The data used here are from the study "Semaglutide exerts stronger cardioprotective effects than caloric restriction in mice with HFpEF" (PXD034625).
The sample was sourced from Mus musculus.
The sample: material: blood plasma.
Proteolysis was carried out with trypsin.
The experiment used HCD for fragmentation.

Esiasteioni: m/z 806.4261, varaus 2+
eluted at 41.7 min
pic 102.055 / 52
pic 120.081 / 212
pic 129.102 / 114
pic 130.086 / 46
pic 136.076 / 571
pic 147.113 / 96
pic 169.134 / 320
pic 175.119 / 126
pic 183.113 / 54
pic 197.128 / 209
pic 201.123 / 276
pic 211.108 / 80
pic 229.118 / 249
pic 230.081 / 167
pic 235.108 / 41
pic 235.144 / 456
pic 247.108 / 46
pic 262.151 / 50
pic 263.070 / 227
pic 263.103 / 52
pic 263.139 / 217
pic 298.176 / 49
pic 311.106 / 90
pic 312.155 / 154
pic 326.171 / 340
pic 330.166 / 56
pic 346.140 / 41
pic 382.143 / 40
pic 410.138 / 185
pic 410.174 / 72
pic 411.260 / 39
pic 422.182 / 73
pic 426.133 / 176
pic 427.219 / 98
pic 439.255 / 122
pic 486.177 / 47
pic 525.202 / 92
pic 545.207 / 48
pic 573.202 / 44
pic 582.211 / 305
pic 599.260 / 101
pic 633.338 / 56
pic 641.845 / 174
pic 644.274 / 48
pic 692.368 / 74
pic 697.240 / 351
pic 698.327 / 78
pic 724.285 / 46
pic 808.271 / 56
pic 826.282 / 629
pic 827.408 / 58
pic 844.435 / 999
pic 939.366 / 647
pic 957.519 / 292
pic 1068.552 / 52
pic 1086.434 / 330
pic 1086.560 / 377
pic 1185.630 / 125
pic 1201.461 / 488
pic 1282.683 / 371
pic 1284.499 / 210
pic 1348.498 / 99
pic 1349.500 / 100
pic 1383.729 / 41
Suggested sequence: EVTPVELPNC[Carbamidomethyl]NLVK
Probability: 99%
Monoisotopic mass: 1610.8338 Da; Precursor mass error: +2.4 ppm; Share of listed intensity explained: 40%; Bonds covered: 8 of 13; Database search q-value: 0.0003; Organism: Mus musculus; Neutral mass: 1610.838 Da; Residues whose order the peaks leave open: E1-V2, P8-N9, C10-V13
Assignments: y1 147.113 | y5 633.338 | y7 844.435 | y8 957.519 | y9 1086.560 | y10 1185.630 | y11 1282.683 | y11^2+ 641.845 | y12 1383.729 | y12^2+ 692.368 | b2 229.118 | b3 330.166 | b4 427.219 | y1-H2O 129.102 | y1-NH3 130.086 | y7-NH3 827.408 | y9-H2O 1068.552 | b2-H2O 211.108 | b3-H2O 312.155 | a1 102.055 | a2 201.123 | internal VTP 298.176 | internal PVE 326.171 | internal PVEL 439.255 | internal PNC[Carbamidomethyl]N 486.177 | internal PNC[Carbamidomethyl]NL 599.260 | internal PNC[Carbamidomethyl]NLV 698.327
Likely interfering peptide: VYM[Oxidation]DFLEDC[Carbamidomethyl]C[Carbamidomethyl]SR, 2+, precursor 805.82. Ions: y1 175.119 | y2 262.151 | b2 263.139 | b3 410.174 | y3 422.182 | b4 525.202 | y4 582.211 | y5 697.240 | y6 826.282 | y7 939.366 | y8 1086.434 | y9 1201.461 | y10 1348.498